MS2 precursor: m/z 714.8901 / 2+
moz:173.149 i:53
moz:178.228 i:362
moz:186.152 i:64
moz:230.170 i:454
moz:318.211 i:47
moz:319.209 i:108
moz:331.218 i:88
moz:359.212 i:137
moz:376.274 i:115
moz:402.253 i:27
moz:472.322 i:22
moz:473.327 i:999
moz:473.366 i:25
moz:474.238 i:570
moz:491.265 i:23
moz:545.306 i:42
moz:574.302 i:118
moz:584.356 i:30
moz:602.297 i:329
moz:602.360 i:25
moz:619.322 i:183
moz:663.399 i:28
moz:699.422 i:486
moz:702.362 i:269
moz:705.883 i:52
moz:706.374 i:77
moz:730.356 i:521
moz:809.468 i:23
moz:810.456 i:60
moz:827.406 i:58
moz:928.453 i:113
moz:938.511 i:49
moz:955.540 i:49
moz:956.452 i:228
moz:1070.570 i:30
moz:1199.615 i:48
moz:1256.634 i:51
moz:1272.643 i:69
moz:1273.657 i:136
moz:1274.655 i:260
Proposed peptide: (tmt)-EDQQPEPK(tmt)
Confidence: 99%
Mods: a TMT 6/10/11-plex tag on the N-terminus and a TMT 6/10/11-plex tag on K8
Formula: C56[13C]8H103N13[15N]2O21
Share of listed intensity explained: 76%
Bond coverage: 7 of 7
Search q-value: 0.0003
Protein: Small ArfGAP 1 (Smap1, A0ABK0L9X6)
Taxon: Rattus norvegicus
Observed mass: 1427.766 Da
Residues the ladder does not order: none
Identified fragments:
moz:173.149 i:53 ion:?
moz:178.228 i:362 ion:?
moz:186.152 i:64 ion:?
moz:230.170 i:454 ion:whole tag
moz:318.211 i:47 ion:?
moz:319.209 i:108 ion:?
moz:331.218 i:88 ion:a(1)
moz:359.212 i:137 ion:b(1)
moz:376.274 i:115 ion:y(1)
moz:402.253 i:27 ion:?
moz:472.322 i:22 ion:?
moz:473.327 i:999 ion:y(2)
moz:473.366 i:25 ion:?
moz:474.238 i:570 ion:b(2)
moz:491.265 i:23 ion:?
moz:545.306 i:42 ion:?
moz:574.302 i:118 ion:a(3)
moz:584.356 i:30 ion:y(3)-H2O
moz:602.297 i:329 ion:b(3)
moz:602.360 i:25 ion:?
moz:619.322 i:183 ion:?
moz:663.399 i:28 ion:?
moz:699.422 i:486 ion:y(4)
moz:702.362 i:269 ion:a(4)
moz:705.883 i:52 ion:prec-H2O^2+
moz:706.374 i:77 ion:prec-NH3^2+
moz:730.356 i:521 ion:b(4)
moz:809.468 i:23 ion:y(5)-H2O
moz:810.456 i:60 ion:y(5)-NH3
moz:827.406 i:58 ion:b(5)
moz:928.453 i:113 ion:a(6)
moz:938.511 i:49 ion:y(6)-NH3
moz:955.540 i:49 ion:y(6)
moz:956.452 i:228 ion:b(6)
moz:1070.570 i:30 ion:y(7)
moz:1199.615 i:48 ion:?
moz:1256.634 i:51 ion:?
moz:1272.643 i:69 ion:?
moz:1273.657 i:136 ion:?
moz:1274.655 i:260 ion:?

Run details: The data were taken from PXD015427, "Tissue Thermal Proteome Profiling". The sample was prepared from Rattus norvegicus. Proteins were proteolysed with trypsin. MS2 spectra: HCD, acquired on Q Exactive.